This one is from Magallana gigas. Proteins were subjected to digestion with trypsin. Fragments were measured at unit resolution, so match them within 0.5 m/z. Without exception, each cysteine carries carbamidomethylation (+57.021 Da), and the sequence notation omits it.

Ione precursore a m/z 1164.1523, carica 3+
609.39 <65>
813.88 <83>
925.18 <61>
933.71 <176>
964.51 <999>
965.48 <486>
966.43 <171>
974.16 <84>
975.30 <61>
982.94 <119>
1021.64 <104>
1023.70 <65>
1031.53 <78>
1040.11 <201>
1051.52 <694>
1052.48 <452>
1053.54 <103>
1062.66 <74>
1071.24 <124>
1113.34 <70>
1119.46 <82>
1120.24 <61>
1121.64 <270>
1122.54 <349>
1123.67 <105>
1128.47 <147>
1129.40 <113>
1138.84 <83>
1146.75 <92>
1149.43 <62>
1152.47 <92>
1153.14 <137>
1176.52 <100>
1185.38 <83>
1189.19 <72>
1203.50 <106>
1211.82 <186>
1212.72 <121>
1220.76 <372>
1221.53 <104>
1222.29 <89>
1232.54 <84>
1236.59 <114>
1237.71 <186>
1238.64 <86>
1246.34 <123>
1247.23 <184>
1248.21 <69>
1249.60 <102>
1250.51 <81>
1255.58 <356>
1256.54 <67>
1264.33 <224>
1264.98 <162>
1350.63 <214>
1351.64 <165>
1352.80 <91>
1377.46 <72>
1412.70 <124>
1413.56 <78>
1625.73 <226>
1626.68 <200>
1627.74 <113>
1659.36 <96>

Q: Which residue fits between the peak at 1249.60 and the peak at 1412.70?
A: It works out to 163.10, which fits tyrosine (Y) (residue mass 163.06).

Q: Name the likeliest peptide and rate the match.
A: SEGDFDHWFGAYNVGEDDVNNASPEEAEAYR
Confidence: 99%

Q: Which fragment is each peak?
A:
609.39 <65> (y5)
813.88 <83> (?)
925.18 <61> (?)
933.71 <176> (y17^2)
964.51 <999> (y8)
965.48 <486> (y8 13C)
966.43 <171> (?)
974.16 <84> (y18-H2O^2)
975.30 <61> (?)
982.94 <119> (y18^2)
1021.64 <104> (b18^2)
1023.70 <65> (?)
1031.53 <78> (?)
1040.11 <201> (y19^2)
1051.52 <694> (y9)
1052.48 <452> (y9 13C)
1053.54 <103> (?)
1062.66 <74> (?)
1071.24 <124> (b19^2)
1113.34 <70> (?)
1119.46 <82> (?)
1120.24 <61> (?)
1121.64 <270> (y20^2)
1122.54 <349> (y10)
1123.67 <105> (y10 13C)
1128.47 <147> (?)
1129.40 <113> (?)
1138.84 <83> (?)
1146.75 <92> (?)
1149.43 <62> (?)
1152.47 <92> (?)
1153.14 <137> (?)
1176.52 <100> (?)
1185.38 <83> (b21^2 or y22^2)
1189.19 <72> (?)
1203.50 <106> (?)
1211.82 <186> (?)
1212.72 <121> (?)
1220.76 <372> (b22^2)
1221.53 <104> (?)
1222.29 <89> (?)
1232.54 <84> (?)
1236.59 <114> (y11)
1237.71 <186> (?)
1238.64 <86> (?)
1246.34 <123> (?)
1247.23 <184> (?)
1248.21 <69> (?)
1249.60 <102> (b11)
1250.51 <81> (b11 13C)
1255.58 <356> (?)
1256.54 <67> (?)
1264.33 <224> (b23^2)
1264.98 <162> (?)
1350.63 <214> (y12)
1351.64 <165> (y12 13C)
1352.80 <91> (?)
1377.46 <72> (?)
1412.70 <124> (b12)
1413.56 <78> (b12 13C)
1625.73 <226> (b14)
1626.68 <200> (b14 13C)
1627.74 <113> (?)
1659.36 <96> (?)

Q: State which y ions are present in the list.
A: y5, y8, y9, y10, y11, y12, y17, y18, y19 and y20.

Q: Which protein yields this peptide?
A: Uncharacterized protein (A0A8W8M9W7), residues 22 to 52 (not unique: other genes encoding it, 1).

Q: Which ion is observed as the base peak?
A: It is y8 at m/z 964.51: the last 8 residues (PEEAEAYR), charge 1+.